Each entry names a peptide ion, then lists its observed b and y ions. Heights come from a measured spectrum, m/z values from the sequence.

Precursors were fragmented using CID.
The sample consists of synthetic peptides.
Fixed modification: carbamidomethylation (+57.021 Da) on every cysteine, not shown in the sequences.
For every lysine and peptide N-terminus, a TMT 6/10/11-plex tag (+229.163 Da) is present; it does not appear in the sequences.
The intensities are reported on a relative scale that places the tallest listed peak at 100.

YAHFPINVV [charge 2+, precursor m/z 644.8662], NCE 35
(374.703,4.0) <b4(2+)>
(423.229,3.0) <b5(2+)>
(464.271,1.0) <b2>
(479.771,10.0) <b6(2+)>
(536.792,29.0) <b7(2+)>
(541.334,11.0) <y5>
(586.327,100.0) <b8(2+)>
(601.330,11.0) <b3>
(688.403,4.0) <y6>
(748.398,28.0) <b4>
(958.535,4.0) <b6>

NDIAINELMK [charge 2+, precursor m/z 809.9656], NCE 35
(344.213,15.0) <b1>
(376.276,34.0) <y1>
(459.240,100.0) <b2>
(488.789,3.0) <y6(2+)>
(507.316,20.0) <y2>
(572.324,35.0) <b3>
(620.400,33.0) <y3>
(638.363,2.0) <y9(2+)>
(643.361,44.0) <b4>
(749.443,17.0) <y4>
(756.445,41.0) <b5>
(863.486,46.0) <y5>
(870.488,14.0) <b6>
(976.570,34.0) <y6>
(999.531,31.0) <b7>
(1047.607,58.0) <y7>
(1112.615,23.0) <b8>
(1160.691,71.0) <y8>
(1243.655,19.0) <b9>
(1275.718,13.0) <y9>

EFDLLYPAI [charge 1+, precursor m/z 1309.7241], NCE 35
(506.281,1.0) <b2>
(621.308,18.0) <b3>
(734.392,15.0) <b4>
(847.476,48.0) <b5>
(1010.540,100.0) <b6>
(1107.592,2.0) <b7>
(1178.630,8.0) <b8>

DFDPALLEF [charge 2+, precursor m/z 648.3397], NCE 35
(295.129,23.8) <y2>
(408.213,19.1) <y3>
(521.297,4.8) <y4>
(607.292,14.3) <b3>
(689.387,7.1) <y6>
(775.382,28.6) <b5>
(888.466,100.0) <b6>
(1001.551,90.5) <b7>
(1130.593,4.8) <b8>

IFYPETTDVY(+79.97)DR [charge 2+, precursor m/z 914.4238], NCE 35
(290.146,1.0) <y2>
(343.254,33.0) <b1>
(424.663,1.0) <y6(2+)>
(475.187,4.0) <y7(2+)>
(490.323,59.0) <b2>
(533.176,8.0) <y3>
(539.708,2.0) <y8(2+)>
(588.234,4.0) <y9(2+)>
(632.244,75.0) <y4>
(653.386,86.0) <b3>
(669.766,2.0) <y10(2+)>
(747.271,13.0) <y5>
(750.439,4.0) <b4>
(848.319,17.0) <y6>
(879.481,34.0) <b5>
(949.366,28.0) <y7>
(980.529,13.0) <b6>
(1078.409,11.0) <y8>
(1081.577,9.0) <b7>
(1175.462,100.0) <y9>
(1196.604,68.0) <b8>
(1295.672,14.0) <b9>
(1338.525,28.0) <y10>
(1485.593,44.0) <y11>
(1538.702,2.0) <b10>
(1653.729,25.0) <b11>

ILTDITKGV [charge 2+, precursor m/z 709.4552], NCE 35
(343.254,38.0) <b1>
(456.338,29.0) <b2>
(532.366,17.0) <y3>
(557.386,14.0) <b3>
(622.405,47.0) <b7(2+)>
(633.413,30.0) <y4>
(650.916,34.0) <b8(2+)>
(672.413,100.0) <b4>
(746.497,86.0) <y5>
(785.497,17.0) <b5>
(861.524,24.0) <y6>
(886.545,10.0) <b6>
(962.572,47.0) <y7>
(1075.656,49.0) <y8>
(1243.803,5.0) <b7>

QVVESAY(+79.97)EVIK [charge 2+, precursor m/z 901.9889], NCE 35
(358.229,41.0) <b1>
(376.276,100.0) <y1>
(457.297,87.0) <b2>
(489.360,34.0) <y2>
(556.366,51.0) <b3>
(588.428,23.0) <y3>
(624.310,21.0) <y8(2+)>
(673.844,3.0) <y9(2+)>
(685.408,69.0) <b4>
(717.471,13.0) <y4>
(723.378,1.0) <y10(2+)>
(772.440,23.0) <b5>
(843.477,40.0) <b6>
(960.500,19.0) <y5>
(1031.538,21.0) <y6>
(1086.507,8.0) <b7>
(1118.570,64.0) <y7>
(1215.550,21.0) <b8>
(1247.612,10.0) <y8>
(1314.618,30.0) <b9>
(1346.681,37.0) <y9>
(1427.702,53.0) <b10>
(1445.749,29.0) <y10>

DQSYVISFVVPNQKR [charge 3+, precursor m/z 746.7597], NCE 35
(330.721,2.0) <y3(2+)>
(345.197,9.0) <b1>
(436.269,30.0) <y5(2+)>
(473.256,7.0) <b2>
(485.803,14.0) <y6(2+)>
(532.377,5.0) <y2>
(535.338,12.0) <y7(2+)>
(560.288,10.0) <b3>
(608.872,9.0) <y8(2+)>
(652.388,16.0) <y9(2+)>
(660.435,5.0) <y3>
(708.930,18.0) <y10(2+)>
(723.351,34.0) <b4>
(758.464,7.0) <y11(2+)>
(774.478,4.0) <y4>
(822.419,40.0) <b5>
(839.996,16.0) <y12(2+)>
(871.531,100.0) <y5>
(883.512,17.0) <y13(2+)>
(935.504,20.0) <b6>
(947.541,21.0) <y14(2+)>
(970.600,25.0) <y6>
(1022.536,16.0) <b7>
(1032.580,26.0) <b14(2+)>
(1069.668,12.0) <y7>
(1169.604,7.0) <b8>
(1216.736,5.0) <y8>
(1268.672,8.0) <b9>
(1303.768,7.0) <y9>
(1367.741,10.0) <b10>
(1416.852,3.0) <y10>

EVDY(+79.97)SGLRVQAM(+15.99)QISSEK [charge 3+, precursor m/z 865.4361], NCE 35
(359.213,10.0) <b1>
(376.276,21.0) <y1>
(458.281,8.0) <b2>
(460.766,1.0) <y6(2+)>
(505.318,5.0) <y2>
(569.802,1.0) <y8(2+)>
(573.308,44.0) <b3>
(592.350,11.0) <y3>
(615.292,35.0) <b8(2+)>
(633.832,2.0) <y9(2+)>
(664.826,15.0) <b9(2+)>
(679.382,34.0) <y4>
(683.366,3.0) <y10(2+)>
(728.855,12.0) <b10(2+)>
(761.416,15.0) <y11(2+)>
(764.374,20.0) <b11(2+)>
(792.466,12.0) <y5>
(816.338,24.0) <b4>
(817.958,100.0) <y12(2+)>
(837.892,17.0) <b12(2+)>
(846.469,32.0) <y13(2+)>
(889.985,2.0) <y14(2+)>
(901.921,7.0) <b13(2+)>
(903.370,8.0) <b5>
(920.525,8.0) <y6>
(958.463,23.0) <b14(2+)>
(960.391,10.0) <b6>
(1001.979,2.0) <b15(2+)>
(1011.500,37.0) <y15(2+)>
(1045.495,3.0) <b16(2+)>
(1067.560,3.0) <y7>
(1069.014,7.0) <y16(2+)>
(1073.475,8.0) <b7>
(1110.016,6.0) <b17(2+)>
(1118.548,15.0) <y17(2+)>
(1138.598,12.0) <y8>
(1229.577,1.0) <b8>
(1266.656,3.0) <y9>
(1328.645,2.0) <b9>
(1365.724,5.0) <y10>

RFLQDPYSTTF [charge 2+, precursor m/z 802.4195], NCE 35
(267.134,1.0) <y2>
(386.271,2.0) <b1>
(445.258,29.0) <b5(2+)>
(533.340,2.0) <b2>
(575.316,4.0) <b7(2+)>
(618.277,3.0) <y5>
(646.424,4.0) <b3>
(669.356,5.0) <b9(2+)>
(715.330,44.0) <y6>
(719.880,13.0) <b10(2+)>
(774.482,7.0) <b4>
(889.509,100.0) <b5>
(1149.625,3.0) <b7>
(1218.568,2.0) <y10>
(1236.657,1.0) <b8>
(1337.705,1.0) <b9>

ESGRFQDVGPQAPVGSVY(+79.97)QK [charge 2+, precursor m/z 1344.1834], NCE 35
(376.276,1.0) <y1>
(446.245,1.0) <b2>
(504.334,2.0) <y2>
(659.367,4.0) <b4>
(747.364,6.0) <y3>
(806.436,3.0) <b5>
(846.432,3.0) <y4>
(849.444,2.0) <b14(2+)>
(921.471,1.0) <b16(2+)>
(933.464,6.0) <y5>
(934.494,12.0) <b6>
(941.469,2.0) <y15(2+)>
(990.486,15.0) <y6>
(1049.521,100.0) <b7>
(1089.554,5.0) <y7>
(1093.054,3.0) <y17(2+)>
(1121.565,3.0) <y18(2+)>
(1148.590,27.0) <b8>
(1156.549,7.0) <b19(2+)>
(1165.081,23.0) <y19(2+)>
(1186.607,35.0) <y8>
(1205.611,20.0) <b9>
(1257.644,16.0) <y9>
(1302.664,9.0) <b10>
(1385.703,3.0) <y10>
(1430.723,14.0) <b11>
(1482.755,8.0) <y11>
(1501.760,32.0) <b12>
(1539.777,18.0) <y12>
(1638.845,50.0) <y13>
(1697.881,16.0) <b14>
(1753.872,4.0) <y14>
(1754.902,9.0) <b15>
(1841.934,3.0) <b16>
(1941.003,7.0) <b17>